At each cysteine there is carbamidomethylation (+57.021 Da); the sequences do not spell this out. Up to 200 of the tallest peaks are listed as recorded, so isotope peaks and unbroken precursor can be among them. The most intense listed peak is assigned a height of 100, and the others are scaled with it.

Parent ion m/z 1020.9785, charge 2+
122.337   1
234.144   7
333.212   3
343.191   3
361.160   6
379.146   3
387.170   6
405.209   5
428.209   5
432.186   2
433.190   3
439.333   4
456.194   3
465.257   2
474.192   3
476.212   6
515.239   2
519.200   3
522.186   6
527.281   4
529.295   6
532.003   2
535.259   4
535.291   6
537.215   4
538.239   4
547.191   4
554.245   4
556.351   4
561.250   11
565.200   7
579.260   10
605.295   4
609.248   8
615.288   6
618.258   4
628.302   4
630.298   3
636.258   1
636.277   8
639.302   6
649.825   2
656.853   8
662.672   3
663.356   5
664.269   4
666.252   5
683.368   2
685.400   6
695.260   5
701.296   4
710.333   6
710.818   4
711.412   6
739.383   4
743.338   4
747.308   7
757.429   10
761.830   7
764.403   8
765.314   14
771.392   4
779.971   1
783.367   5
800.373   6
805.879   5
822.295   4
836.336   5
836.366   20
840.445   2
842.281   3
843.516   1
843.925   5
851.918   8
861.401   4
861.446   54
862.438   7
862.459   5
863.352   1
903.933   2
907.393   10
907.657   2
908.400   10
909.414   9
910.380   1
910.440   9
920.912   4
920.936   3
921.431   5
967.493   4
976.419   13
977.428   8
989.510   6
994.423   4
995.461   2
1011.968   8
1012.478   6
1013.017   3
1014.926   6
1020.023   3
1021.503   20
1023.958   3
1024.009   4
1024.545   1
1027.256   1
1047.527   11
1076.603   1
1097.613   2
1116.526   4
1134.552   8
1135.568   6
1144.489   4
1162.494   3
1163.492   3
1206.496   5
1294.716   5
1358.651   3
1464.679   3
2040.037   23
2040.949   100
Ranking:
- TVCAFGEAASWPTQAMVSK, probability 99%
Modified residues: only the fixed ones | Elemental formula: C89H137N23O28S2 | Calculated monoisotopic mass: 2039.9445 Da | Precursor error: -1.0 ppm | Share of listed intensity explained: 47% | Cleavages seen: 15 of 18 | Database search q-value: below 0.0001 | Protein: NADH dehydrogenase (Quinone) (Amuc_1612, B2ULY8) | Measured neutral mass: 2039.942 Da | Order taken from the database: T1-V2, A15-M16, S18-K19
Labelled peaks: 234.144 y2; 333.212 y3; 361.160 b3; 432.186 b4; 535.291 y5; 561.250 b5-H2O; 579.260 b5; 618.258 b6-H2O; 630.298 y12-NH3++; 636.277 b6; 663.356 y6; 747.308 b7-H2O; 764.403 y7; 765.314 b7; 836.366 b8; 861.446 y8; 907.393 b9; 908.400 b9 iso1; 920.912 y17++; 976.419 b10-H2O; 977.428 b10-H2O iso1; 994.423 b10; 1011.968 parent-H2O++; 1012.478 parent-H2O++ iso1; 1047.527 y9; 1116.526 y10-H2O; 1134.552 y10; 1162.494 b11-H2O; 1163.492 b11-H2O iso1; 2040.949 parent

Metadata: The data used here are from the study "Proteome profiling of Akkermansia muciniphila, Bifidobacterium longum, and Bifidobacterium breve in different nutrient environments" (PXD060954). Species: Akkermansia muciniphila ATCC BAA-835. Experimental condition: strain: ATCC BAA-835; treatment: monoculture; medium: BHI base medium; material: cell pellet; time: 24 h. Peptides were generated by digestion with trypsin. The instrument used was timsTOF Pro.